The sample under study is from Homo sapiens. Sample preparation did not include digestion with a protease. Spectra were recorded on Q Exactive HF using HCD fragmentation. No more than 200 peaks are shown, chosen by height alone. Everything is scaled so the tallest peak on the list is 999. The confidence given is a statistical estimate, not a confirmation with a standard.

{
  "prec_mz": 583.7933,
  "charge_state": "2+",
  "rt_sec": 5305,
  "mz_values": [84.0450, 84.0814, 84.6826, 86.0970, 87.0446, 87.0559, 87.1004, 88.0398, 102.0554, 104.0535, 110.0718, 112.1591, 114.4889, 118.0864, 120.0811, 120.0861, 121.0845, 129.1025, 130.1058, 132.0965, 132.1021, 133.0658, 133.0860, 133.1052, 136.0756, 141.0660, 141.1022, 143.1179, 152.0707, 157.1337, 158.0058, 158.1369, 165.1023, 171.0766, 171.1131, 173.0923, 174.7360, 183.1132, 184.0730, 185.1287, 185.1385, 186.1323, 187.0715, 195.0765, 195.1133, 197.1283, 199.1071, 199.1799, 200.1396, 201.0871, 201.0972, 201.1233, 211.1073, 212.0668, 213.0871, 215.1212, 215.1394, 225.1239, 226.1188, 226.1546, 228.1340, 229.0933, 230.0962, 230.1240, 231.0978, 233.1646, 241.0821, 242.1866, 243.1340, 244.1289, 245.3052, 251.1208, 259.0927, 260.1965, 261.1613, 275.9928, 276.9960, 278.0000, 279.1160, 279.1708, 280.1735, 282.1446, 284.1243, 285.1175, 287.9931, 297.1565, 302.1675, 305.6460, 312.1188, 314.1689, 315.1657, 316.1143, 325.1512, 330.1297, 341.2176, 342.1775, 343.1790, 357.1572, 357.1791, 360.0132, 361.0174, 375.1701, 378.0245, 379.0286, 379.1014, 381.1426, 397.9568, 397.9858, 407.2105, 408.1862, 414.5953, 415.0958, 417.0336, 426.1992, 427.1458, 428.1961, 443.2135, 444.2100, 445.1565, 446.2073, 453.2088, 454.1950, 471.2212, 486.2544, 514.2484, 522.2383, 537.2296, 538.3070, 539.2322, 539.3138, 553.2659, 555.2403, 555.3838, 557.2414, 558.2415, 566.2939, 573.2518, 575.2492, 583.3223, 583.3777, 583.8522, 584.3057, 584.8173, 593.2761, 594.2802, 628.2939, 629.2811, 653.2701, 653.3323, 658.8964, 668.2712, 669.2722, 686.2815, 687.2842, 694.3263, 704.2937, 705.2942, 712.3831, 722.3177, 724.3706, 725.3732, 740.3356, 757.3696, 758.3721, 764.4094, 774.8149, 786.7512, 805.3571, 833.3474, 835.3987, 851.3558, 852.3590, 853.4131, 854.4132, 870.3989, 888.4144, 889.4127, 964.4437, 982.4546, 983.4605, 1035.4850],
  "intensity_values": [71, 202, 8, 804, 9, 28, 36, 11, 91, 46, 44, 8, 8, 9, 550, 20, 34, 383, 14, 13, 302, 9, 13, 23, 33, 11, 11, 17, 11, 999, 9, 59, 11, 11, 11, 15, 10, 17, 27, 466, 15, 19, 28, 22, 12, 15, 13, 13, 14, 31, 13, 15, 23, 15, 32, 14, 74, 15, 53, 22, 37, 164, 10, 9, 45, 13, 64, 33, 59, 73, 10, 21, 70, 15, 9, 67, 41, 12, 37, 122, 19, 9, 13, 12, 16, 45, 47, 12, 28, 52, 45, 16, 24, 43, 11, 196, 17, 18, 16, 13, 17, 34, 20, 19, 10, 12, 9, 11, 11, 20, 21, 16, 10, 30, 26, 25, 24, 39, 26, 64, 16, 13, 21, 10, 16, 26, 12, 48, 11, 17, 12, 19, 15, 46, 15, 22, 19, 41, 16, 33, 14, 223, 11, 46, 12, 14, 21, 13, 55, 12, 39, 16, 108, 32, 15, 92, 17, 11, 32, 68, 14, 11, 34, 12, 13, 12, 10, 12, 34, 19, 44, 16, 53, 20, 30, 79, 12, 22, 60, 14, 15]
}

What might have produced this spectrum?
ALEEADKMFL
ID confidence: 99%

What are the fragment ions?
84.05: imm. E-H2O
84.08: imm. K-NH3
86.10: imm. L/I
87.10: imm. L/I isotope
88.04: imm. D
102.06: imm. E
104.05: imm. M
120.08: imm. F
121.08: imm. F isotope
132.10: y1
133.11: y1 isotope
157.13: a2
158.14: a2 isotope
173.09: internal-EA-CO
185.13: b2
186.13: b2 isotope
187.07: internal-AD
201.09: internal-EA
215.14: internal-LE-CO
225.12: internal-LE-H2O
231.10: internal-EE-CO
241.08: internal-EE-H2O
243.13: internal-LE
244.13: internal-DK
251.12: internal-MF-CO
259.09: internal-EE
261.16: y2-H2O
279.12: internal-MF
279.17: y2
280.17: y2 isotope
312.12: internal-EEA-H2O
314.17: b3
315.17: internal-ADK
316.11: internal-EAD
330.13: internal-EEA
375.17: internal-DKM
407.21: internal-KMF
443.21: b4
444.21: internal-EADK
445.16: internal-EEAD
446.21: internal-ADKM
486.25: a5
514.25: b5
522.24: internal-DKMF
538.31: y4
539.31: y4 isotope
629.28: b6
653.33: y5
724.37: y6
725.37: y6 isotope
757.37: b7
758.37: b7 isotope
835.40: y7-H2O
853.41: y7
854.41: y7 isotope
870.40: b8-H2O
888.41: b8
889.41: b8 isotope
964.44: y8-H2O
982.45: y8
983.46: y8 isotope
1035.49: b9